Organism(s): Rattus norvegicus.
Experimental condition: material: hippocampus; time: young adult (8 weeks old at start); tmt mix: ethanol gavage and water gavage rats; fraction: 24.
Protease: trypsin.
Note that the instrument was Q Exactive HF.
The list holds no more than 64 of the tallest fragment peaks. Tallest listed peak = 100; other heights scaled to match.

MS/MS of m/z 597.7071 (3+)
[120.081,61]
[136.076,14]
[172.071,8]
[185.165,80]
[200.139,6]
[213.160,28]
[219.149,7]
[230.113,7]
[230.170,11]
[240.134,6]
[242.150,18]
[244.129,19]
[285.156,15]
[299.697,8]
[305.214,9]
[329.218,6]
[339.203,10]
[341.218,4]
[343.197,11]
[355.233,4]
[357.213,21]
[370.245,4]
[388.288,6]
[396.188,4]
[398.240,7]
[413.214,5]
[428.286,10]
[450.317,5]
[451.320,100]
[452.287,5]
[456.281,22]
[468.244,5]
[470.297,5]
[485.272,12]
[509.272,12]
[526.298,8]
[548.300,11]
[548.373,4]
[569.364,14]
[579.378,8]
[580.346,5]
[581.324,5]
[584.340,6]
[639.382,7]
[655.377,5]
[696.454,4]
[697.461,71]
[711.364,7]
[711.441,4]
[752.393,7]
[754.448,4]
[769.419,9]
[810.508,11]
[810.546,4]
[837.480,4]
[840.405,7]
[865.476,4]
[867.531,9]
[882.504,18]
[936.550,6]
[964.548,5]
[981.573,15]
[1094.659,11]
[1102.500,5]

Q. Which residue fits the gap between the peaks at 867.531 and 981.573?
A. They sit 114.042 apart, and that matches asparagine (N) (residue mass 114.043).

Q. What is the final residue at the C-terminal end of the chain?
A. Lysine [K].

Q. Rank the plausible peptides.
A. VISGVLQLGNIVFK(+304.21) 0.99

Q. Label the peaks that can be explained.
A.
| m/z | ion |
|---|---|
| 120.08 | imm(F) |
| 172.07 | internal-GN |
| 185.17 | a2 |
| 213.16 | b2 |
| 242.15 | internal-LQ |
| 244.13 | internal-SGV |
| 285.16 | internal-LGN |
| 299.70 | y2++ |
| 305.21 | whole tag |
| 329.22 | a4 |
| 339.20 | b4-H2O |
| 341.22 | internal-VLQ |
| 355.23 | internal-LQL |
| 357.21 | b4 |
| 398.24 | internal-GVLQ |
| 413.21 | internal-QLGN |
| 428.29 | a5 |
| 451.32 | y1 |
| 456.28 | b5 |
| 569.36 | b6 |
| 697.46 | y3 |
| 810.51 | b8 |
| 810.55 | y4 |
| 867.53 | b9 |
| 964.55 | b10-NH3 |
| 981.57 | b10 |
| 1094.66 | b11 |

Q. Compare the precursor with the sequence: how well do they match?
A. Compared with the calculated m/z (597.7070), the error amounts to +0.2 ppm.

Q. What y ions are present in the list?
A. y1, y2, y3 and y4.

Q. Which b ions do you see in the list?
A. b2, b4, b5, b6, b8, b9, b10 and b11.